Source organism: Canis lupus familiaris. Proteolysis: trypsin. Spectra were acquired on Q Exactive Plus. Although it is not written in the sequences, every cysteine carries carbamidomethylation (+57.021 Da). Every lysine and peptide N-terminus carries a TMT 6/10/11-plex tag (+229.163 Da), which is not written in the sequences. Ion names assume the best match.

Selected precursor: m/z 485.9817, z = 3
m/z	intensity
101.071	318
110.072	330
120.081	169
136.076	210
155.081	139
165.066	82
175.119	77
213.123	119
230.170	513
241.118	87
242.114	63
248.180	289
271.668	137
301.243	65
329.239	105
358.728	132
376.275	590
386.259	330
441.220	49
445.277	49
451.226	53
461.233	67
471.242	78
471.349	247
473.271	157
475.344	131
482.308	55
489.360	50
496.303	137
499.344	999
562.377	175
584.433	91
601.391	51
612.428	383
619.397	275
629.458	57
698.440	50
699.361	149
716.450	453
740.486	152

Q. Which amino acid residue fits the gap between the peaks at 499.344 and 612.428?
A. The gap is 113.084, which matches leucine or isoleucine (L/I), residue mass 113.084.

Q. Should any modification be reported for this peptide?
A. Modifications to report: none.

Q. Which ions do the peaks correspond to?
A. 376.275 y1 +K, 475.344 y2 +V, 562.377 y3 +S, 619.397 y4 +G, 716.450 y5 +P, 358.728 y5++, 329.239 b1 +V, 386.259 b2 +G, 499.344 b3 +L, 612.428 b4 +I, 740.486 b5 +Q, 601.391 y4-H2O, 698.440 y5-H2O, 301.243 a1, 471.349 a3, 584.433 a4, 155.081 int. PG, 242.114 int. PGS, 101.071 immonium Q, 230.170 cleaved tag

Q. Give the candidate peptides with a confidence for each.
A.
#1 VGLIQPGSVK, 99%

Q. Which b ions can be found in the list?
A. b1, b2, b3, b4 and b5.

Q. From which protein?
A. Complement C3 (C3, A0A8C0NYP3), residues 1519 to 1528.

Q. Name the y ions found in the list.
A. y1, y2, y3, y4 and y5.

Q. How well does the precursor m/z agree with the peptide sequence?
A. From the calculated m/z, 485.9815, an error of +0.4 ppm follows.